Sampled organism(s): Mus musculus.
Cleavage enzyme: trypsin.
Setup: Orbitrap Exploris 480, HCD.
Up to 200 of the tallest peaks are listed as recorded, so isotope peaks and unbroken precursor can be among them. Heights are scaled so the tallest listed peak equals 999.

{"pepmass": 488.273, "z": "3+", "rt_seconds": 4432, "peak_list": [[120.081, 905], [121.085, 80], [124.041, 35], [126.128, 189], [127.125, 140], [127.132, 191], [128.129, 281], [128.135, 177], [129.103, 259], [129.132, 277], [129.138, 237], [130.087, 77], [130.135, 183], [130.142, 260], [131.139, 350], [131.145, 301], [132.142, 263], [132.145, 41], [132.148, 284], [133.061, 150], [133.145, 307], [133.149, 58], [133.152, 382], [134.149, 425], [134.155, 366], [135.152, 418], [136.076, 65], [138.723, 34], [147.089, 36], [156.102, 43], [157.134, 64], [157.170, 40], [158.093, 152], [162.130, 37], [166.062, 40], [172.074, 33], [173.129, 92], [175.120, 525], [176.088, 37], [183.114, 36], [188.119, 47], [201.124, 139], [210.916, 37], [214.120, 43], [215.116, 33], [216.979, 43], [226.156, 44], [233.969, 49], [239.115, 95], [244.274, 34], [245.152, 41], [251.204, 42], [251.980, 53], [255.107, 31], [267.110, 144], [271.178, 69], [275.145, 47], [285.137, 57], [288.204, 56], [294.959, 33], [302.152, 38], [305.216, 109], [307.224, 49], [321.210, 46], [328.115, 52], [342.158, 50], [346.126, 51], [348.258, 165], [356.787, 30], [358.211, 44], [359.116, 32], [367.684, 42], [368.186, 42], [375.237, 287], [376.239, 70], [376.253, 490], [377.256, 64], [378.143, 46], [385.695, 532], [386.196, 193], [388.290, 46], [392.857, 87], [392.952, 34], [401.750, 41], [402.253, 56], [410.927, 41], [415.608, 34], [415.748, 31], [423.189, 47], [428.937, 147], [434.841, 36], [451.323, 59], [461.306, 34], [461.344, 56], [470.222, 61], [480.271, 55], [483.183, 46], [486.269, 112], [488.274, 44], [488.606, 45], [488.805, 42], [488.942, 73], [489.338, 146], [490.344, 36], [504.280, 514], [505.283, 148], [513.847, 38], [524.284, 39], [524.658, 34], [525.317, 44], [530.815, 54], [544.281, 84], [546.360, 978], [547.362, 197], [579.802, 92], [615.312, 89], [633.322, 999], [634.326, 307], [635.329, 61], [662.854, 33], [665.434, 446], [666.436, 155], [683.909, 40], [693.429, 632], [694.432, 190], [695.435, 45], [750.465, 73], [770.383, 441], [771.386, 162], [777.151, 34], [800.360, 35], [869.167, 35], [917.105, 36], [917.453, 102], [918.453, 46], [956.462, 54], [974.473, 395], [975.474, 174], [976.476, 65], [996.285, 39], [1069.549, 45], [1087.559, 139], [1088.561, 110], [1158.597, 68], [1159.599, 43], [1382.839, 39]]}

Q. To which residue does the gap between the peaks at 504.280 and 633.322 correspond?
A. The residue matching the gap of 129.042 is glutamate (E), residue mass 129.043.

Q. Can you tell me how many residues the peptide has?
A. 10 residues in total.

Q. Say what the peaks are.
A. 175.12 [y1]; 288.20 [y2]; 375.24 [y3]; 504.28 [y4]; 633.32 [y5]; 770.38 [y6]; 385.70 [y6^2]; 917.45 [y7]; 974.47 [y8]; 1087.56 [y9]; 544.28 [y9^2]; 376.25 [b1]; 546.36 [b3]; 693.43 [b4]; 415.75 [b5^2]; 480.27 [b6^2]; 158.09 [y1-NH3]; 271.18 [y2-NH3]; 358.21 [y3-NH3]; 486.27 [y4-H2O]; 615.31 [y5-H2O]; 956.46 [y8-H2O]; 1069.55 [y9-H2O]; 348.26 [a1]; 461.34 [a2]; 665.43 [a4]; 488.27 [parent^3]; 173.13 [int(SL-CO)]; 183.11 [int(SL-H2O)]; 201.12 [int(SL)]; 239.12 [int(HE-CO)]; 267.11 [int(HE)]; 285.14 [int(FH)]; 328.12 [int(EES-H2O)]; 342.16 [int(GFH)]; 346.13 [int(EES)]; 483.18 [int(HEES)]; 120.08 [imm(F)]; 305.22 [intact tag]; 126.13 [reporter ion]; 127.13 [reporter ion]; 127.13 [reporter ion]; 128.13 [reporter ion]; 128.14 [reporter ion]; 129.13 [reporter ion]; 129.14 [reporter ion]; 130.14 [reporter ion]; 130.14 [reporter ion]; 131.14 [reporter ion]; 131.15 [reporter ion]; 132.14 [reporter ion]; 132.15 [reporter ion]; 132.15 [reporter ion]; 133.15 [reporter ion]; 133.15 [reporter ion]; 133.15 [reporter ion]; 134.15 [reporter ion]; 134.16 [reporter ion]; 135.15 [reporter ion]; 121.09 [imm(F) isotope]; 376.24 [y3 isotope]; 377.26 [b1 isotope]; 386.20 [y6^2 isotope]; 488.61 [parent^3 isotope]; 488.94 [parent^3 2nd isotope]; 505.28 [y4 isotope]; 547.36 [b3 isotope]; 634.33 [y5 isotope]; 635.33 [y5 2nd isotope]; 666.44 [a4 isotope]; 694.43 [b4 isotope]; 695.44 [b4 2nd isotope]; 771.39 [y6 isotope]; 918.45 [y7 isotope]; 975.47 [y8 isotope]; 976.48 [y8 2nd isotope]; 1088.56 [y9 isotope]

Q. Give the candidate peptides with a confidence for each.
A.
1. (+304.21)-AIGFHEESLR | firm, 99%

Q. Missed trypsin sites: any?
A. Missed cleavages: none.

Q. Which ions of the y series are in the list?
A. y1, y2, y3, y4, y5, y6, y7, y8 and y9.

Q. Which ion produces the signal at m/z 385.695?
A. m/z 385.695 is labelled y6^2, which refers to the last 6 residues (HEESLR), charge 2+.